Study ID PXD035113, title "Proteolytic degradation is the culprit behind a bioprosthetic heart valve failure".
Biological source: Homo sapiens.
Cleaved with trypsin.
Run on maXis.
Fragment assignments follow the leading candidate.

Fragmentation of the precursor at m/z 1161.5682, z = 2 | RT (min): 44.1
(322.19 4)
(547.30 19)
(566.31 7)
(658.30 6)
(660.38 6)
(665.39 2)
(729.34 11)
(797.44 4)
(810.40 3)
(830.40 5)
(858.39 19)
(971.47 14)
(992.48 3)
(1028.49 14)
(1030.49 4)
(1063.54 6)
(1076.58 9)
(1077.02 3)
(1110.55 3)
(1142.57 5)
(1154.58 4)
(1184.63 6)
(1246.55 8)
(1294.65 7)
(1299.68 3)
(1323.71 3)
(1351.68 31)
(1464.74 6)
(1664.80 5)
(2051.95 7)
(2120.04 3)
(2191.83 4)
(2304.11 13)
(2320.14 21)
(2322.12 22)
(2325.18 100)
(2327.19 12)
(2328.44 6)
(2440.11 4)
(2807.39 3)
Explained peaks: 322.19 = y(2) | 566.31 = y(4) | 665.39 = y(5) | 1076.58 = y(8) | 1294.65 = y(10) | 1351.68 = y(11) | 1464.74 = y(12) | 1664.80 = y(14) | 658.30 = b(6) | 729.34 = b(7) | 858.39 = b(8) | 971.47 = b(9) | 1028.49 = b(10) | 1246.55 = b(12) | 830.40 = a(8) | 2322.12 = prec
Leading candidate: (+57.02)-IVEGSDAEIGMSPWQVMLFR 0.35
Measured neutral mass: 2321.122 Da